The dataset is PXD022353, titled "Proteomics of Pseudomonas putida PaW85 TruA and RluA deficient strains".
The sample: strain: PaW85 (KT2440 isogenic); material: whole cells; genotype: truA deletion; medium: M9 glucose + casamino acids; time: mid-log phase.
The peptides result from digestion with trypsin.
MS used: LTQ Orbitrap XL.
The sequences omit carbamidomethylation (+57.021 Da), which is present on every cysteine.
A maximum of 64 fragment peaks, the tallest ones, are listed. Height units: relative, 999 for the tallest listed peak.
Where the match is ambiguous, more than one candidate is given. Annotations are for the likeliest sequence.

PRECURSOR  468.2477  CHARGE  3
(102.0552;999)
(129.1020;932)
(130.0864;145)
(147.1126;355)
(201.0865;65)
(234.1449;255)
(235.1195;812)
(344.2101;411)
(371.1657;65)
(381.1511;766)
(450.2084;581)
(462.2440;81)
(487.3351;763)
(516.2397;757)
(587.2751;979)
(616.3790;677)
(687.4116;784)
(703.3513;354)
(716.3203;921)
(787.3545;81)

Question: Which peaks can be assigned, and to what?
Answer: 102.0552 = Imm-E, 129.1020 = y1-H2O, 130.0864 = y1-NH3, 147.1126 = y1, 201.0865 = EA internal, 344.2101 = y6^2, 462.2440 = prec-H2O^3, 487.3351 = y4, 516.2397 = b4, 587.2751 = b5, 616.3790 = y5, 687.4116 = y6, 716.3203 = b6, 787.3545 = b7

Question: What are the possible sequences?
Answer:
* TREEAEAELRAK: 0.99

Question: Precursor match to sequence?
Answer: A theoretical m/z of 468.2477 puts the error at 0.0 ppm.